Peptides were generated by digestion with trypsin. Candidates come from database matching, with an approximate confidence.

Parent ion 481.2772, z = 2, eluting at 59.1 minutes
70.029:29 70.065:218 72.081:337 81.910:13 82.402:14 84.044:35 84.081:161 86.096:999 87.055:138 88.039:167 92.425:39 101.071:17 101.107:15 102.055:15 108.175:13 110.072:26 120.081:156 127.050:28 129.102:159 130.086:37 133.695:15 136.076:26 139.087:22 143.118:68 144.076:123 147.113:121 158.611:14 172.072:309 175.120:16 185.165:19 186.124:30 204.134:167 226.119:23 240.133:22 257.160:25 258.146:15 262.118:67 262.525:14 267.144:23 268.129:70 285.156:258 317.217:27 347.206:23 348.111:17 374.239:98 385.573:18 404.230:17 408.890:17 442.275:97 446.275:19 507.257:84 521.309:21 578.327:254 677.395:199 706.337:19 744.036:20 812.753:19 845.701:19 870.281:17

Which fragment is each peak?
147.11 → y1
204.13 → y2
317.22 → y3
374.24 → y4
521.31 → y5
578.33 → y6
677.40 → y7
172.07 → b2
285.16 → b3
129.10 → y1-H2O
130.09 → y1-NH3
186.12 → y2-H2O
267.14 → b3-H2O
268.13 → b3-NH3
87.06 → a1
144.08 → a2
257.16 → a3
262.12 → GFG internal
72.08 → V immonium
84.08 → K-NH3 immonium
86.10 → L/I immonium
101.11 → K immonium
120.08 → F immonium

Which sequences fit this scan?
NGLVGFGLGK
Est. probability: 0.99

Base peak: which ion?
It is L/I immonium at m/z 86.096: the immonium ion of leucine or isoleucine.

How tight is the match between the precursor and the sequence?
+0.6 ppm, based on a calculated m/z of 481.2769.

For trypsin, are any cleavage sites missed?
No missed cleavages.

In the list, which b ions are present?
b2 and b3.